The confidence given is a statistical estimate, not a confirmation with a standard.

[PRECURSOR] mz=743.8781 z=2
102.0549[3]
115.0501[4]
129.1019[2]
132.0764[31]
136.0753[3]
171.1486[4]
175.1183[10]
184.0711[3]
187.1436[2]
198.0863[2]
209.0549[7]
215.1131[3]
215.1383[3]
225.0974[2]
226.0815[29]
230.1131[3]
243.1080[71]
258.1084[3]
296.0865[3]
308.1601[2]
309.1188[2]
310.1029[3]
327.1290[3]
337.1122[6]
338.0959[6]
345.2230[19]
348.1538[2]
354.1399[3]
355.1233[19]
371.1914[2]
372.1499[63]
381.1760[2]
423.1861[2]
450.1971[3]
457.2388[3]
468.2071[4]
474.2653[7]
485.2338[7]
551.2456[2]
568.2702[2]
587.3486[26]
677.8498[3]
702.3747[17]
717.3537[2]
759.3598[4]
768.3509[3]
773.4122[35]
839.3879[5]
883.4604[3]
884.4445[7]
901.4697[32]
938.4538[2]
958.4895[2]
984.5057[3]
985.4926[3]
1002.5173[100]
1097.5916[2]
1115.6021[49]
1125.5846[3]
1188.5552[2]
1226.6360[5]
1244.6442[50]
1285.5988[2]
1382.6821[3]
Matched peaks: 175.12 y1 | 345.22 y3 | 474.27 y4 | 587.35 y5 | 702.37 y6 | 773.41 y7 | 901.47 y8 | 1002.52 y9 | 1115.60 y10 | 1244.64 y11 | 243.11 b2 | 372.15 b3 | 485.23 b4 | 457.24 y4-NH3 | 883.46 y8-H2O | 884.44 y8-NH3 | 984.51 y9-H2O | 985.49 y9-NH3 | 1097.59 y10-H2O | 1226.64 y11-H2O | 677.85 y12-H2O 2+ | 225.10 b2-H2O | 226.08 b2-NH3 | 354.14 b3-H2O | 355.12 b3-NH3 | 468.21 b4-NH3 | 568.27 b5-H2O | 768.35 b7-NH3 | 215.11 a2 | 187.14 internal-IT-CO | 215.14 internal-IT | 230.11 internal-TQ | 258.11 internal-QE | 371.19 internal-QEI | 102.05 imm. E
Possible sequences:
  NQEITQADLEGIR (near certain, 99%)
Elemental formula: C61H103N19O24
Calculated mass: 1485.7423 Da
Explained intensity: 83%
Backbone bonds with an ion: 10 of 12
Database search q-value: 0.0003
Protein match: Calbindin-32-like isoform X1 (LOC116306424, A0A6P8J2P9)
Location: 230-242
Order not fixed by the main ion series: N1-Q2, G11-I12

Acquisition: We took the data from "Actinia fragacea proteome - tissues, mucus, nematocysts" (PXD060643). The sample analysed here came from Actinia fragacea. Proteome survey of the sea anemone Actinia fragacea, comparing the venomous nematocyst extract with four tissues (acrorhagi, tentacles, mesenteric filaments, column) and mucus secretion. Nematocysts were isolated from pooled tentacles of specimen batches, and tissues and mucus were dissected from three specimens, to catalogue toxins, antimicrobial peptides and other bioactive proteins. Conditions of this sample: extract: SDT buffer protein extract, trypsin digest. Proteins were digested with trypsin. Mass spectrometer used: Q Exactive HF.